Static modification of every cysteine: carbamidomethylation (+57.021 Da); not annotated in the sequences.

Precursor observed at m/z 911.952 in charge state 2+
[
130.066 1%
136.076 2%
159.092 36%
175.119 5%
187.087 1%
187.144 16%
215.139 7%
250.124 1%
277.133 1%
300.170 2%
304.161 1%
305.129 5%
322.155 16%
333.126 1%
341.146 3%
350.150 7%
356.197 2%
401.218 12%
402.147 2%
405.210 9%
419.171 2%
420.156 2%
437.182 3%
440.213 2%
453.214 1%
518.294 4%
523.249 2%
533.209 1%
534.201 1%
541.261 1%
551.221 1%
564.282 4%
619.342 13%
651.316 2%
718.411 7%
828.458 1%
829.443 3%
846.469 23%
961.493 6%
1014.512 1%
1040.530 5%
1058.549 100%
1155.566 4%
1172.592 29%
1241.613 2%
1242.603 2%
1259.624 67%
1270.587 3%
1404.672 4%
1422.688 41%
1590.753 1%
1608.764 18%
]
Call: TIWYSNPDQVTITER
Match confidence: 99%
Formula: C81H123N21O27 | Share of listed intensity explained: 95% | Bonds covered: 13 of 14 | From protein: Uncharacterized protein LOC113495034 (LOC113495034, A0A7E5VMI8) | Residues: 135-149 | Species: Trichoplusia ni | Residues the ladder does not order: T1-I2
Fragment ions: 136.076 (immonium Y); 159.092 (immonium W); 175.119 (y1); 187.144 (a2); 215.139 (b2); 300.170 (internal IW); 304.161 (y2); 322.155 (internal WY-28); 341.146 (internal PDQ); 350.150 (internal WY); 401.218 (b3); 405.210 (y3); 419.171 (internal WYS-18); 437.182 (internal WYS); 440.213 (internal PDQV); 518.294 (y4); 541.261 (internal PDQVT); 551.221 (internal WYSN); 564.282 (b4); 619.342 (y5); 651.316 (b5); 718.411 (y6); 828.458 (y7-18); 829.443 (y7-17); 846.469 (y7); 961.493 (y8); 1040.530 (y9-18); 1058.549 (y9); 1155.566 (y10-17); 1172.592 (y10); 1241.613 (y11-18); 1242.603 (y11-17); 1259.624 (y11); 1404.672 (y12-18); 1422.688 (y12); 1590.753 (y13-18); 1608.764 (y13)

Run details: The study's record names Spodoptera frugiperda and Trichoplusia ni. Sample details: strain: High Five; material: cells; extract: tryptic peptides, high pH reversed-phase prefractionated; method: MaxQuant Andromeda peak list, HCD FTMS. Enzymatic digestion was performed using trypsin. Multiply charged fragments may be listed at their singly charged m/z, since the data were charge-deconvoluted.